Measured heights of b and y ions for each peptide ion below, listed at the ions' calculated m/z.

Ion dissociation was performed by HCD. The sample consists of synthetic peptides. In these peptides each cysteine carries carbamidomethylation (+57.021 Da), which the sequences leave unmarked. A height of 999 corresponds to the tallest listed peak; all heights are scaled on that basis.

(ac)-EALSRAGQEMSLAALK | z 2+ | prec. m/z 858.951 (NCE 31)
147.113 849 y1
243.098 310 b2
260.197 999 y2
331.234 639 y3
356.182 240 b3
402.271 480 y4
428.220 40 b8^2
443.214 70 b4
492.741 360 b9^2
515.355 120 y5
558.261 220 b10^2
599.315 240 b5
601.777 669 b11^2
602.387 180 y6
658.319 160 b12^2
670.352 110 b6
681.364 30 y13^2
693.838 370 b13^2
727.373 110 b7
729.356 130 b14^2
733.428 120 y7
737.906 60 y14^2
773.424 639 y15^2
855.432 250 b8
862.470 60 y8
984.474 659 b9
1047.550 100 y10
1115.515 300 b10
1118.587 90 y11
1202.547 549 b11
1315.631 300 b12
1386.668 360 b13
1457.705 509 b14
1570.789 200 b15

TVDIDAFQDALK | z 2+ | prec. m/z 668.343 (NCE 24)
147.113 40 y1
201.123 559 b2
260.197 20 y2
316.150 490 b3
331.234 20 y3
429.234 80 b4
446.261 60 y4
544.261 50 b5
568.285 20 y10^2
574.320 70 y5
615.298 20 b6
617.819 20 y11^2
721.388 170 y6
792.425 200 y7
907.452 589 y8
1020.536 170 y9
1135.563 999 y10

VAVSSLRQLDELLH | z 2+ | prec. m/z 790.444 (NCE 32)
156.077 999 y1
171.113 110 b2
269.161 200 y2
270.181 40 b3
357.213 20 b4
382.245 40 y3
511.287 40 y4
535.304 40 b10^2
599.825 110 b11^2
626.314 30 y5
740.910 50 y13^2
841.489 40 b8
1069.600 210 b10
1198.643 270 b11
1310.706 60 y11
1311.727 230 b12
1424.811 420 b13

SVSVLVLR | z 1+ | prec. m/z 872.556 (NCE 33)
175.119 999 y1
187.108 170 b2
274.140 180 b3
288.203 210 y2
373.208 559 b4
486.292 709 b5
585.361 190 b6

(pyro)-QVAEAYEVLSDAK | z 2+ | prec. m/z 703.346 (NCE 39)
147.113 380 y1
211.108 150 b2
218.150 799 y2
282.145 769 b3
333.177 410 y3
411.187 729 b4
420.209 999 y4
482.225 340 b5
533.293 729 y5
632.361 509 y6
645.288 60 b6
761.404 450 y7
924.467 450 y8
995.504 300 y9
1124.547 30 y10

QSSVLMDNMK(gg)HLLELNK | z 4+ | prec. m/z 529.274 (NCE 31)
147.113 230 y1
216.098 90 b2
261.156 200 y2
374.240 100 y3
402.198 180 b4
433.758 40 y7^2
451.915 70 y10^3
503.282 240 y4
515.282 190 b5
533.938 220 y12^3
554.827 120 y8^2
571.632 260 y13^3
616.366 290 y5
620.348 120 y9^2
677.369 420 y10^2
729.451 140 y6
734.882 999 y11^2
800.403 649 y12^2
856.945 300 y13^2
866.509 120 y7

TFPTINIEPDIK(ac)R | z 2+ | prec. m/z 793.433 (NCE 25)
249.123 30 b2
560.308 20 b5
573.336 20 y4
669.375 999 y11^2
670.388 150 y5
674.351 10 b6
742.909 10 y12^2
787.435 30 b7
799.431 180 y6
912.515 50 y7
916.477 20 b8
1026.558 210 y8
1139.642 40 y9
1240.690 30 y10
1337.742 70 y11

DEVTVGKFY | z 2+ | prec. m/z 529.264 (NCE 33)
182.081 120 y1
245.077 999 b2
329.150 130 y2
344.145 120 b3
445.193 80 b4
457.245 70 y3
514.266 270 y4
613.334 180 y5
714.382 290 y6
813.451 100 y7
876.446 40 b8

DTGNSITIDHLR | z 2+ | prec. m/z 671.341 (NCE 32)
175.119 90 y1
217.082 130 b2
274.103 20 b3
288.203 70 y2
377.714 30 y6^2
388.146 50 b4
425.262 320 y3
434.256 30 y7^2
475.178 110 b5
477.772 40 y8^2
534.793 30 y9^2
540.289 230 y4
563.304 80 y10^2
588.262 20 b6
613.828 40 y11^2
653.373 190 y5
689.310 10 b7
754.421 999 y6
867.505 250 y7
954.537 250 y8
1068.580 50 y9
1125.601 110 y10

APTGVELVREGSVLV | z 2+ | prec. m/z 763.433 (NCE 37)
118.086 80 y1
169.097 500 b2
231.170 340 y2
270.145 150 b3
327.166 280 b4
426.235 150 b5
555.277 110 b6
598.817 190 b12^2
600.353 20 y11^2
648.351 20 b13^2
668.361 50 b7
759.436 280 y7
767.430 40 b8
858.504 320 y8
923.531 50 b9
971.588 470 y9
1052.573 20 b10
1100.631 999 y10
1109.595 80 b11
1196.627 310 b12
1199.699 210 y11
1256.721 759 y12
1295.695 170 b13
1357.769 709 y13
1454.821 30 y14

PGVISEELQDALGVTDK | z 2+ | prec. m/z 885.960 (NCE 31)
147.113 120 y1
155.081 579 b2
254.150 999 b3
262.140 90 y2
363.187 340 y3
367.234 240 b4
454.266 40 b5
462.256 60 y4
519.277 340 y5
583.309 60 b6
632.361 170 y6
703.398 220 y7
712.351 130 b7
818.425 200 y8
825.435 60 b8
946.484 150 y9
953.494 30 b9
1059.568 200 y10
1068.521 50 b10
1139.558 30 b11
1188.611 150 y11
1252.642 30 b12
1309.663 30 b13
1317.653 120 y12
1404.685 400 y13
1517.769 150 y14
1673.859 30 y16

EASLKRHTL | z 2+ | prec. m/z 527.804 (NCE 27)
201.087 90 b2
233.150 290 y2
288.119 140 b3
370.208 180 y3
384.248 130 y6^2
411.733 290 b7^2
427.764 719 y7^2
462.257 999 b8^2
463.283 719 y8^2
526.310 440 y4
654.405 450 y5
685.399 220 b6
767.489 170 y6
822.458 250 b7
854.521 400 y7

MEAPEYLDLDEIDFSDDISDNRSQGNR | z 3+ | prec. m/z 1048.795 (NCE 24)
175.119 69 y1
261.090 999 b2
332.127 689 b3
416.213 103 y7^2
558.223 103 b5
573.784 103 y10^2
631.298 103 y11^2
721.286 138 b6
732.327 69 y13^2
805.861 276 y14^2
831.418 103 y7
834.370 138 b7
863.375 310 y15^2
919.917 207 y16^2
949.397 34 b8
984.438 344 y17^2
1033.477 34 y9
1041.952 586 y18^2
1098.494 413 y19^2
1146.561 69 y10
1156.007 930 y20^2
1212.549 689 y21^2
1294.081 517 y22^2
1358.602 138 y23^2
1407.128 930 y24^2
1442.647 276 y25^2